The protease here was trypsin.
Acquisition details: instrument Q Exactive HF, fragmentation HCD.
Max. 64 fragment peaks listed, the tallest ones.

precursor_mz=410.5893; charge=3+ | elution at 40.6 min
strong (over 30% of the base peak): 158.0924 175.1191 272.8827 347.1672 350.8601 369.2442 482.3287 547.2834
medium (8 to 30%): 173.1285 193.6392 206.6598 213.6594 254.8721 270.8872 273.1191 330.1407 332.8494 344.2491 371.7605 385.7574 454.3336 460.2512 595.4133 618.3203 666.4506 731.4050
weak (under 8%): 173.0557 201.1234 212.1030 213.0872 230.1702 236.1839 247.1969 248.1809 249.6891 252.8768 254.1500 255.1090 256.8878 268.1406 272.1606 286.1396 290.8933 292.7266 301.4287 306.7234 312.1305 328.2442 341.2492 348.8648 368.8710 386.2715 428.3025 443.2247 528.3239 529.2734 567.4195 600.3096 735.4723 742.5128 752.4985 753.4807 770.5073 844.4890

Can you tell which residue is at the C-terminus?
Arginine [R].

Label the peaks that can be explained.
158.0924 = y1-NH3; 173.0557 = int GD; 173.1285 = int SL-CO; 175.1191 = y1; 193.6392 = b1^2+; 201.1234 = int SL; 230.1702 = cleaved tag; 254.1500 = int LAS-H2O; 272.1606 = int LAS; 273.1191 = y2-NH3; 286.1396 = int LGD; 306.7234 = b3^2+; 330.1407 = y3-NH3; 347.1672 = y3; 385.7574 = b5^2+; 386.2715 = b1; 443.2247 = y4-NH3; 460.2512 = y4; 482.3287 = b2-NH3; 528.3239 = b8^2+; 529.2734 = y5-H2O; 547.2834 = y5; 595.4133 = b3-NH3; 600.3096 = y6-H2O; 618.3203 = y6; 666.4506 = b4-NH3; 731.4050 = y7; 742.5128 = a5; 752.4985 = b5-H2O; 753.4807 = b5-NH3; 770.5073 = b5; 844.4890 = y8

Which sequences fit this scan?
[+229.1629]-RILASLGDR
Confidence: almost certain
Alternatives: none

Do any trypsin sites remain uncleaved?
1; cleavage was missed after R1.